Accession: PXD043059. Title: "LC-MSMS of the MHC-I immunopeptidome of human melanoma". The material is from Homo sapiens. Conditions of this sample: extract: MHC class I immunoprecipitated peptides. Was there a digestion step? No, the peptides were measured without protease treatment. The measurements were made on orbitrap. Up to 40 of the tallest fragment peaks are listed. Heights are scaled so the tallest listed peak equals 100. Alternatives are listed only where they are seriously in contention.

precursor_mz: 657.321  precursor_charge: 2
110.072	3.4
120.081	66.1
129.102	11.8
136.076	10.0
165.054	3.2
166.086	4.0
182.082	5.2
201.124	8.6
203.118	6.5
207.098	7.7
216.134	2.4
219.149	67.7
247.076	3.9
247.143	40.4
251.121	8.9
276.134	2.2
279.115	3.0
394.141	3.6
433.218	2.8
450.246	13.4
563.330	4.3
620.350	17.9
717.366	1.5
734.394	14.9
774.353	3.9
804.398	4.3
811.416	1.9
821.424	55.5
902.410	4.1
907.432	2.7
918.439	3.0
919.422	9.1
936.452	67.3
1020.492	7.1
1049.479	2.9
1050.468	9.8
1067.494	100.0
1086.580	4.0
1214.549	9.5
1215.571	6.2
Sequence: VFMDSNGIRQF
Match probability: 0.99
Mods: none; Monoisotopic mass: 1312.6234 Da; Explained intensity: 87%; Backbone bonds with an ion: 10 of 10; From protein: Tectonic-3 (TCTN3, Q6NUS6); Organism: Homo sapiens; Observed mass: 1312.627 Da; Residues the ladder does not order: none
Assigned peaks: 166.09 y1 +F, 450.25 y3 +RQ, 563.33 y4 +I, 620.35 y5 +G, 734.39 y6 +N, 821.42 y7 +S, 936.45 y8 +D, 1067.49 y9 +M, 1214.55 y10 +F, 247.14 b2 +VF, 1020.49 b9, 276.13 y2-H2O, 433.22 y3-NH3, 717.37 y6-NH3, 804.40 y7-NH3, 918.44 y8-H2O, 919.42 y8-NH3, 1049.48 y9-H2O, 1050.47 y9-NH3, 219.15 a2, 247.08 internal-MD, 251.12 internal-FM-CO, 279.12 internal-FM, 394.14 internal-FMD, 120.08 Imm-F